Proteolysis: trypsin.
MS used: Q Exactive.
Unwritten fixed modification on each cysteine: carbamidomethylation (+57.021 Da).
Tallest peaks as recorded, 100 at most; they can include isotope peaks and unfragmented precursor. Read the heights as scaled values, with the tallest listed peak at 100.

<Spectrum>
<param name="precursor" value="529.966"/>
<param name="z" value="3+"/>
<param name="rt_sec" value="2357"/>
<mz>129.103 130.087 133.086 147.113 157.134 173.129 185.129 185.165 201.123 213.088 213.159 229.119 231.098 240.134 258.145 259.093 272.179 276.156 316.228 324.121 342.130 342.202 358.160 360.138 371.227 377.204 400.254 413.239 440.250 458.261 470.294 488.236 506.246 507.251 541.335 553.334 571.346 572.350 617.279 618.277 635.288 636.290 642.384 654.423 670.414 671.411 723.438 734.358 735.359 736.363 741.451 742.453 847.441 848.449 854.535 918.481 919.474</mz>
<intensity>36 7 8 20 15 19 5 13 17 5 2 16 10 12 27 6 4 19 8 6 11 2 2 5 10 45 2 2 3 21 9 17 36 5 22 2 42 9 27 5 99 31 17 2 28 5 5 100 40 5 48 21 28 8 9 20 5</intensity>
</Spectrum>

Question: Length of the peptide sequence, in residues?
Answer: Its length is 14 residues.

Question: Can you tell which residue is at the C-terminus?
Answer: That is lysine (K).

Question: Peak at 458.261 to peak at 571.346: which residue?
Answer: The residue matching the gap of 113.085 is leucine or isoleucine (L/I), residue mass 113.084.

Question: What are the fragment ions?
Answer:
  147.113 y1 +K
  276.156 y2 +E
  377.204 y3 +T
  506.246 y4 +E
  635.288 y5 +E
  734.358 y6 +V
  847.441 y7 +L
  918.481 y8 +A
  201.123 b2 +SL
  458.261 b4 +KE
  571.346 b5 +L
  670.414 b6 +V
  741.451 b7 +A
  371.227 b7^2+
  854.535 b8 +L
  129.103 y1-18
  130.087 y1-17
  258.145 y2-18
  488.236 y4-18
  617.279 y5-18
  440.250 b4-18
  553.334 b5-18
  723.438 b7-18
  173.129 a2
  157.134 internal-AL-28
  185.129 internal-AL
  185.165 internal-LV-28
  213.088 internal-ET-18
  213.159 internal-LV
  229.119 internal-VE
  231.098 internal-ET
  259.093 internal-EE
  342.130 internal-EET-18
  342.202 internal-ELV
  358.160 internal-VEE
  360.138 internal-EET
  413.239 internal-ELVA
  470.294 internal-KELV
  507.251 y4 isotope
  572.350 b5 isotope
  618.277 y5-18 isotope
  636.290 y5 isotope
  735.359 y6 isotope
  736.363 y6 2nd isotope
  742.453 b7 isotope
  848.449 y7 isotope

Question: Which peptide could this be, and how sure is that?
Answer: SLKELVALVEETEK
Certainty: 99%

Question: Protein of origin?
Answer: Eukaryotic translation initiation factor 3 subunit 8 (LMXM_36_6980, E9AUD5), residues 133 to 146.

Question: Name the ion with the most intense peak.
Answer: The identity of the m/z 734.358 peak is y6: the last 6 residues (VEETEK), charge 1+.

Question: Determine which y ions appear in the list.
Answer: y1, y2, y3, y4, y5, y6, y7 and y8.